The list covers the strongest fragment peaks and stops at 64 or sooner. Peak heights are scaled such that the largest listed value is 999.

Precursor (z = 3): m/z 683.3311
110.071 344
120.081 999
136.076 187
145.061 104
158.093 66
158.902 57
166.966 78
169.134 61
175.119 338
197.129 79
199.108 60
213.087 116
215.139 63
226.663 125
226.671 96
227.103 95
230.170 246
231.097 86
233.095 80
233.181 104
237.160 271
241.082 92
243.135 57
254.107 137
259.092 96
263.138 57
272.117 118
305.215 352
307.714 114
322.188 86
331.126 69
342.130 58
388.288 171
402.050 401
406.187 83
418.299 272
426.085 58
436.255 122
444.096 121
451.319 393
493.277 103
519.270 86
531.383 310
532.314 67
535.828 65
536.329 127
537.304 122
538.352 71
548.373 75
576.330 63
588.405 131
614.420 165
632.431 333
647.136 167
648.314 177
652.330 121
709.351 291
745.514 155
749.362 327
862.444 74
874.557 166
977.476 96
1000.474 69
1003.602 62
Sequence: [TMTpro]-MTN[Deamidated]GFSGADLTEICQR (0.99)
Formula: C79[13C]7H139N21[15N]2O30S2
Calculated monoisotopic mass: 2046.9675 Da
Precursor mass error: +1.9 ppm
Bonds covered: 12 of 15
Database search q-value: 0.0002
Protein's organism: Homo sapiens
Precursor neutral mass: 2046.971 Da
Residues the ladder does not order: F5-G7, C14-Q15
Marked peaks:
m/z 120.081: imm F
m/z 305.215: intact tag
m/z 175.119: y1
m/z 749.362: y6
m/z 709.351: b4
m/z 648.314: y5
m/z 436.255: b1
m/z 537.304: b2
m/z 652.330: b3
m/z 977.476: y8
m/z 519.270: y4
m/z 406.187: y3
m/z 862.444: y7
m/z 1000.474: b7
m/z 331.126: int. SGAD
m/z 158.093: y1-NH3

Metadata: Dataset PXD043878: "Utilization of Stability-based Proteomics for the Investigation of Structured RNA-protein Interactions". Sample from Homo sapiens. Digestion of the proteins employed trypsin. Instrument and fragmentation method: Orbitrap Exploris 480, HCD.